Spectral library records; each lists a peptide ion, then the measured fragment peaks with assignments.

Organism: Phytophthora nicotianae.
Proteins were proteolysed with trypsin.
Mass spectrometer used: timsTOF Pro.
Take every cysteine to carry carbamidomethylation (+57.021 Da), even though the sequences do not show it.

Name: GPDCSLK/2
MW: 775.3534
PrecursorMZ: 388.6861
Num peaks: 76
201.12 3
203.12 2
252.15 2
260.20 2 y2
270.11 4 b3
272.09 3
276.16 4
277.61 2
284.10 1
287.14 3
300.08 3
312.13 3
333.17 2
336.15 4
337.22 3
339.13 3
345.16 3
347.23 2 y3
348.13 6
351.17 6 y6-H2O^2
353.92 3
360.68 3
361.09 3
361.18 5
365.19 6
369.09 2
373.12 11
375.24 12
386.18 4
410.17 5
413.21 2
432.19 2
458.17 3
481.20 4
482.14 4
490.23 11 y4-NH3
498.21 6
500.24 4
507.26 25 y4
518.19 6
521.40 3
529.31 12
533.25 2
535.27 61
540.23 2
543.19 7
545.24 5
547.28 8
548.15 2
561.30 3
572.24 2
575.27 2
580.21 3
590.26 4
604.28 7 y5-H2O
612.25 2 b6-H2O
622.29 97 y5
623.78 1
625.18 5
626.29 7
630.25 3 b6
630.39 4
632.28 5
633.27 12
634.36 4
634.49 2
650.29 100
653.14 2
660.28 4
701.34 1 y6-H2O
703.32 3
708.35 2
719.34 38 y6
720.33 1
776.39 15
865.42 3
Match confidence: 99%

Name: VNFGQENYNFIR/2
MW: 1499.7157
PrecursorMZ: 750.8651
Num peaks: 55
312.12 1
435.28 2
494.76 1
510.24 1
514.29 1
527.24 1
529.24 1 b5-NH3
531.25 3
542.27 1 y8^2
542.76 2
549.31 4 y4
574.28 1
595.30 2
635.25 2
635.80 4 y10-NH3^2
670.36 1
674.32 2
681.32 1
684.31 1
702.78 1
712.39 4 y5
715.38 2
715.82 1
723.40 1
743.85 5
746.39 1
801.40 2
803.42 6
810.42 1
826.42 6 y6
849.30 1
860.41 2
882.43 1
890.44 7
914.10 2
938.44 1 y7-NH3
955.46 8 y7
964.44 2
1054.52 3
1069.50 1
1083.53 4 y8
1125.54 1
1140.55 10 y9
1149.59 3
1200.60 1
1257.65 2
1287.62 26 y10
1384.64 4 y11-NH3
1388.67 3
1401.66 7 y11
1432.66 2
1463.77 2
1483.70 10
1501.74 100
1946.00 3
Match confidence: 99%